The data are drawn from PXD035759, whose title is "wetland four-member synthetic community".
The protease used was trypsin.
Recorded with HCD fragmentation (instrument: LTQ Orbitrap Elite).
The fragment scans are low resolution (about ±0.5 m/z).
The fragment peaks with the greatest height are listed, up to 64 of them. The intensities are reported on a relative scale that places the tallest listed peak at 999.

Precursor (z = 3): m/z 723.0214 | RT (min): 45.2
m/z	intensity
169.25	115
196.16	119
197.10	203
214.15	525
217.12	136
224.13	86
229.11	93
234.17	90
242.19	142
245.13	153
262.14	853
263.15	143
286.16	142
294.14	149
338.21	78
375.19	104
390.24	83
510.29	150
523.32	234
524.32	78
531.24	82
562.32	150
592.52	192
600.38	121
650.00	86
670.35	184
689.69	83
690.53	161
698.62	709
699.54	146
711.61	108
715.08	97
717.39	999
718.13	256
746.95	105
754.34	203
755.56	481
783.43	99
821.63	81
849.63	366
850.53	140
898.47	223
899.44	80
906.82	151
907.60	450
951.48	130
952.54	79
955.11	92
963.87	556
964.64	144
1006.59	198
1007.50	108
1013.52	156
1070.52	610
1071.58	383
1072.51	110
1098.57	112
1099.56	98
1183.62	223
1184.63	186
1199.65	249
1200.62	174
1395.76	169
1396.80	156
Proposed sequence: QILDGMNPVTFNFKGDNEK
Chance of being right: 99%
Elemental formula: C95H147N25O31S; Intensity explained: 44%; From protein: Peptidase S74 domain-containing protein (Ccel_1515, B8I241); Protein positions: 801-819; Stretches of unproven order: Q1-I2, L3-D4, G5-M6, N12-F13, G15-D16, N17-K19
Labelled peaks: 390.24: y(3), 562.32: y(5), 690.53: y(6), 951.48: y(8), 1098.57: y(9), 1199.65: y(10), 650.00: y(11)^2, 1395.76: y(12), 698.62: y(12)^2, 755.56: y(13)^2, 849.63: y(15)^2, 963.87: y(17)^2, 242.19: b(2), 224.13: b(2)-H2O, 338.21: b(3)-NH3, 510.29: b(5)-NH3, 754.34: b(7)-H2O, 214.15: a(2), 717.39: precursor-H2O^3, 952.54: y(8) M+1, 1099.56: y(9) M+1, 1200.62: y(10) M+1, 1396.80: y(12) M+1